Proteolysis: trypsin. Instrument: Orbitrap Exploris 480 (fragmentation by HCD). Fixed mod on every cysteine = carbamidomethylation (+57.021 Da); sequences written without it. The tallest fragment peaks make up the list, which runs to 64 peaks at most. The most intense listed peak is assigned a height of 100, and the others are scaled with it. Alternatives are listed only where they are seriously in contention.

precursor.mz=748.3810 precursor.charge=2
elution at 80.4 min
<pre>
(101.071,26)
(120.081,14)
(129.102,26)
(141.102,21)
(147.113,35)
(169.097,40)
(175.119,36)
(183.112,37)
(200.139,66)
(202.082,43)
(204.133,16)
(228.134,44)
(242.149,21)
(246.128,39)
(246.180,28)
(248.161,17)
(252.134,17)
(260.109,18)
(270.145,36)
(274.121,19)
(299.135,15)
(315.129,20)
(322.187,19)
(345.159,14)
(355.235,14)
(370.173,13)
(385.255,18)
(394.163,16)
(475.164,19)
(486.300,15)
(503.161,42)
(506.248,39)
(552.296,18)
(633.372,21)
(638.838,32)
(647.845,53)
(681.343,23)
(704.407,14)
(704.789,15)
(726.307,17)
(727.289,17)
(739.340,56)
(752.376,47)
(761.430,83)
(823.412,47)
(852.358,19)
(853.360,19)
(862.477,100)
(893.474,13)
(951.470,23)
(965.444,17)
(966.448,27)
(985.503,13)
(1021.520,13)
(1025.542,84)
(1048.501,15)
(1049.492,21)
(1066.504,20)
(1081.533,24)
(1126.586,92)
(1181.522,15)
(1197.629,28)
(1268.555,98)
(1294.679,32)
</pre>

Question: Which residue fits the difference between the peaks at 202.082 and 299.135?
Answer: The gap amounts to 97.053; the matching residue is proline (P) at residue mass 97.053.

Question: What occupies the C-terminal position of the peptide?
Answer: Arginine (R)

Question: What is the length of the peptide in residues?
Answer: The peptide has 14 residues.

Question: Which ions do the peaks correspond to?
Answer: 175.119 (y1 +R), 385.255 (y3 +PI), 486.300 (y4 +T), 633.372 (y5 +F), 704.407 (y6 +A), 761.430 (y7 +G), 862.477 (y8 +T), 1025.542 (y9 +Y), 1126.586 (y10 +T), 1197.629 (y11 +A), 1294.679 (y12 +P), 647.845 (y12^2), 202.082 (b2 +SN), 299.135 (b3 +P), 370.173 (b4 +A), 638.838 (y12-18^2), 252.134 (int. PAT-18), 270.145 (int. PAT), 120.081 (Imm-F)

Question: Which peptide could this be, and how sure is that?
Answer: SNPATYTGAFTPIR
Match probability: 99%
Apparently also in the isolation window: QVSDDQAAEMVFR/2 at m/z 748.35, with 228.134 (b2), 322.187 (y2), 552.296 (y4), 681.343 (y5), 752.376 (y6), 823.412 (y7), 951.470 (y8), 1066.504 (y9), 1181.522 (y10), 1268.555 (y11)